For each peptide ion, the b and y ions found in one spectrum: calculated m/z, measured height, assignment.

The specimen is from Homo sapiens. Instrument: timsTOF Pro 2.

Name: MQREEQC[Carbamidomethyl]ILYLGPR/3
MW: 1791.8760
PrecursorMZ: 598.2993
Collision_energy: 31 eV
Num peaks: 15
329.193 64 y3
401.679 59 b6++
442.277 41 y4
481.695 86 b7++
538.237 31 b8++
605.341 100 y5
674.293 76 b5
718.425 58 y6
761.363 15 b12++
767.396 66 y12++
802.351 14 b6
831.509 28 y7
962.382 45 b7
1075.466 47 b8
1188.550 39 b9

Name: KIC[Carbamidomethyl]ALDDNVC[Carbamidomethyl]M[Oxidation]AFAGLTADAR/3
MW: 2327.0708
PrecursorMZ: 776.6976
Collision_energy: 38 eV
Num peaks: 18
246.156 100 y2
402.217 66 b3
461.243 54 y9++
473.254 92 b4
515.255 61 b9++
533.268 79 y5
595.271 61 b10++
646.352 38 y6
668.788 69 b11++
703.373 23 y7
774.410 61 y8
777.841 16 b13++
816.392 59 b7
921.479 25 y9
992.516 61 y10
1029.503 61 b9
1189.534 77 b10
1398.650 20 y13

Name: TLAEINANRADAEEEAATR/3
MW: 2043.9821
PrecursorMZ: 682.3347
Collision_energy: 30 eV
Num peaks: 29
215.139 19 b2
276.167 13 y2
286.176 13 b3
347.204 8 y3
415.219 28 b4
418.241 13 y4
438.707 6 y8++
492.267 6 b9++
528.303 9 b5
547.283 12 y5
585.299 14 b11++
609.789 12 y11++
620.818 9 b12++
666.811 14 y12++
676.326 15 y6
702.329 28 y13++
713.383 19 b7
759.351 45 y14++
805.369 10 y7
814.382 4 b15++
815.893 26 y15++
827.426 14 b8
876.406 15 y8
880.414 29 y16++
915.932 100 y17++
972.474 12 y18++
991.433 3 y9
1062.470 18 y10
1369.671 10 b13

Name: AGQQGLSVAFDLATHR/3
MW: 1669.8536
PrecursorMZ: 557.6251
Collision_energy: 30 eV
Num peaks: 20
257.124 88 b3
299.177 12 y5++
312.178 36 y2
356.690 28 y6++
385.183 25 b4
413.226 73 y3
465.743 48 y8++
484.263 100 y4
515.277 12 y9++
555.289 56 b6
558.793 50 y10++
597.347 69 y5
615.336 93 y11++
642.321 11 b7
712.374 78 y6
859.442 77 y7
930.479 47 y8
1029.548 23 y9
1116.580 63 y10
1229.664 69 y11

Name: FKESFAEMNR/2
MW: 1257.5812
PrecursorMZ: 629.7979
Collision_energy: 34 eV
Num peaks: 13
276.171 80 b2
405.213 46 b3
420.202 14 y3
492.245 7 b4
549.245 35 y4
620.282 60 y5
639.314 7 b5
710.351 7 b6
767.350 52 y6
839.393 25 b7
854.383 45 y7
983.425 100 y8
1111.520 27 y9

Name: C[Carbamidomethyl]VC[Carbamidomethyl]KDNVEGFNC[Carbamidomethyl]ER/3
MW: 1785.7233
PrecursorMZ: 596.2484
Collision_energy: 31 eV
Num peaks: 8
420.137 62 b3
464.192 100 y3
578.235 67 y4
663.259 76 b5
777.302 18 b6
782.325 18 y6
911.368 76 y7
1367.601 58 y11

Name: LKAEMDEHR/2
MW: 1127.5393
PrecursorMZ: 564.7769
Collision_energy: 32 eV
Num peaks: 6
312.178 24 y2
441.220 100 y3
556.247 73 y4
687.288 40 y5
816.331 42 y6
887.368 18 y7

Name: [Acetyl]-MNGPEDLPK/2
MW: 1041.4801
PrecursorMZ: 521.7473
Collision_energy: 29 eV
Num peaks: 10
244.166 55 y2
345.123 61 b3
357.250 37 y3
442.175 80 b4
472.277 51 y4
601.319 100 y5
686.245 25 b6
698.372 51 y6
755.393 33 y7
869.436 77 y8